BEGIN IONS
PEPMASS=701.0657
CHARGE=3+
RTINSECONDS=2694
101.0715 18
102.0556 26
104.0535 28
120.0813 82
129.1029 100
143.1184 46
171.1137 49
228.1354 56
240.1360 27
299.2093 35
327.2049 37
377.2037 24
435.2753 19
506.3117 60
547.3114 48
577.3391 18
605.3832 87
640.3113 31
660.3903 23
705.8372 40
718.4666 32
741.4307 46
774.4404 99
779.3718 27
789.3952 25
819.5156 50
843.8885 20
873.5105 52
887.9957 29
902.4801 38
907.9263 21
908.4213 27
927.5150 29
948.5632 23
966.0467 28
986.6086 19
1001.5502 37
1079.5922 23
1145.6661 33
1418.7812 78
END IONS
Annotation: y3 +FLR at 435.2753, y4 +A at 506.3117, y5 +V at 605.3832, y6 +L at 718.4666, y7 +T at 819.5156, y8 +E at 948.5632, y9 +M at 1079.5922, y12 +PLE at 1418.7812, y15^2 +VEK at 887.9957, y17^2 +GV at 966.0467, y18^2 +A at 1001.5502, b2 +VA at 171.1137, b3 +G at 228.1354, b4 +V at 327.2049, a2 at 143.1184, a4 at 299.2093, immonium E at 102.0556, immonium M at 104.0535, immonium F at 120.0813
Putative IDs: {"VAGVVEKPLEMETLVAFLR": 0.99}
Modifications: none; Monoisotopic mass: 2100.1653 Da; Backbone bonds with an ion: 12 of 18; From protein: histidine kinase (DVU_3062, Q726P4); Organism: Nitratidesulfovibrio vulgaris; Measured neutral mass: 2100.175 Da
Likely interfering peptide: KFSTISKDDADAMFEQLVNLGLTEK (4+, m/z 700.86): y3 at 377.2037, y5 at 547.3114, b5 at 577.3391, y7 at 774.4404, y8 at 873.5105

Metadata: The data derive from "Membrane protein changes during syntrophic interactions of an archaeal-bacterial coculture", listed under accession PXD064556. Species in the dataset: Nitratidesulfovibrio vulgaris str. Hildenborough and Methanococcus maripaludis S2. Conditions of this sample: material: whole cells; medium: CCMA medium, anaerobic, 37 °C; time: stationary phase. The proteins underwent trypsin digestion. Fragmentation by HCD; spectra measured on Orbitrap Exploris 480.